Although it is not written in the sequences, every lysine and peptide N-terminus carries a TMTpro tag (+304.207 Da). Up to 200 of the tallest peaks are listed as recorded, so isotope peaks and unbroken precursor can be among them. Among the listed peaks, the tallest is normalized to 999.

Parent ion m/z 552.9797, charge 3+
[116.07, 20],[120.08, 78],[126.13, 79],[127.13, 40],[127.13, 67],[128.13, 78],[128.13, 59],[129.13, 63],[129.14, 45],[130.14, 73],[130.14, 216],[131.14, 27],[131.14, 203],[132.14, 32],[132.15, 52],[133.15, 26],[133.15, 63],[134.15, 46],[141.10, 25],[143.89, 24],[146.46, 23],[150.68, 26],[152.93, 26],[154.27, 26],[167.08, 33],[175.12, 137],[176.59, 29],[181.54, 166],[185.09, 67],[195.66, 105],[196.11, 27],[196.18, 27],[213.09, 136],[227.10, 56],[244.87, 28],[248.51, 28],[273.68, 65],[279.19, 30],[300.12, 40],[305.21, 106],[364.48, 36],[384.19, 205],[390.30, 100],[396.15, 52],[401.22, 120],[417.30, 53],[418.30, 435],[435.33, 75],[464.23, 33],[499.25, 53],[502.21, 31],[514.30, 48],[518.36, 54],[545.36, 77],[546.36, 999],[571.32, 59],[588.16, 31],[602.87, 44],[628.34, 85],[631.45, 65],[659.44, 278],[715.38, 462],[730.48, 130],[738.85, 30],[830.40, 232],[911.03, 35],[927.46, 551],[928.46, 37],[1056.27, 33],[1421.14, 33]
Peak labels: tag reporter 126.13; tag reporter 127.13; tag reporter 127.13; tag reporter 128.13; tag reporter 128.13; tag reporter 129.13; tag reporter 129.14; tag reporter 130.14; tag reporter 130.14; tag reporter 131.14; tag reporter 131.14; tag reporter 132.14; tag reporter 132.15; tag reporter 133.15; tag reporter 133.15; tag reporter 134.15; y1 175.12; int PD-CO 185.09; int PD 213.09; int PE 227.10; int PDS 300.12; intact tag 305.21; y3-NH3 384.19; a1 390.30; y3 401.22; b1 418.30; y9++ 464.23; y4 514.30; a2 518.36; b2 546.36; y5 571.32; y6 628.34; a3 631.45; b3 659.44; y7 715.38; b4 730.48; y8 830.40; y9 927.46; y9 isotope 928.46
Candidates:
1. IQIAPDSGGLPER, 0.99
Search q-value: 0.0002 | Protein: Far upstream element-binding protein 1 (Fubp1, Q91WJ8) | Residues: 130-142 | Taxon: Mus musculus | Neutral mass: 1655.917 Da | Residues whose order the peaks leave open: P11-E12

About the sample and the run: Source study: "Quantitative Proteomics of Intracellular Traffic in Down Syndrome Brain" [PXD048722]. The sample was taken from Mus musculus. Recorded for this sample: strain: Ts65Dn x B6C3F1 offspring; material: cerebral cortex synaptic fraction; extract: Triton-insoluble synaptic fraction. Digested with trypsin. The measurements were made on Orbitrap Fusion.